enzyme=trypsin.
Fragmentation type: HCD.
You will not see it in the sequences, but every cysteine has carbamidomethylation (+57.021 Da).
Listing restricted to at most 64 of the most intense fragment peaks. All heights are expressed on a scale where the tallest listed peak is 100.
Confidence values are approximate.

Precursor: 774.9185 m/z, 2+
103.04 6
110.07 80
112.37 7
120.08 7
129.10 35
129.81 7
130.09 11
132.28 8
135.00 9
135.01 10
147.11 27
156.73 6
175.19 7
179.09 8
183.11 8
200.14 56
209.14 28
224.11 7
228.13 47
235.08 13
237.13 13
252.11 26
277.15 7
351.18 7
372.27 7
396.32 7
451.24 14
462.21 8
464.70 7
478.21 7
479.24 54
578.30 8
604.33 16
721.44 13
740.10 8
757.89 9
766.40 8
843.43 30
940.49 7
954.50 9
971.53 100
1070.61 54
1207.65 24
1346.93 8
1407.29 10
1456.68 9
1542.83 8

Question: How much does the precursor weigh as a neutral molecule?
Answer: Using (m/z − 1.00728) × 2, the mass is 1547.822 Da.

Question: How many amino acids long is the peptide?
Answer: Residue count: 13.

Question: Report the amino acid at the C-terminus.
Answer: Residue: lysine (K).

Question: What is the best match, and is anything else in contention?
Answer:
* NLNHVSYGRLTFK (0.99)

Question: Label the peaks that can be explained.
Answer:
971.53: y8+
110.07: imm. H
200.14: a2+
479.24: b4+
1070.61: y9+
228.13: b2+
129.10: y1-H2O+
209.14: HV-CO internal
147.11: y1+
252.11: NH internal
1207.65: y10+
604.33: y10++
451.24: a4+
721.44: y6+
237.13: HV internal
130.09: y1-NH3+
954.50: y8-NH3+
578.30: b5+
766.40: parent-NH3++
462.21: b4-NH3+
120.08: imm. F
351.18: NHV internal
224.11: NH-CO internal

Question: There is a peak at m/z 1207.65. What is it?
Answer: The ion observed at m/z 1207.65 is y10+. It represents the last 10 residues (HVSYGRLTFK), charge 1+.

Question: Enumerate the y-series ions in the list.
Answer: y1, y6, y8, y9 and y10.

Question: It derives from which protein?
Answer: Glutamate dehydrogenase 1, mitochondrial (Glud1, P26443), residues 445 to 457.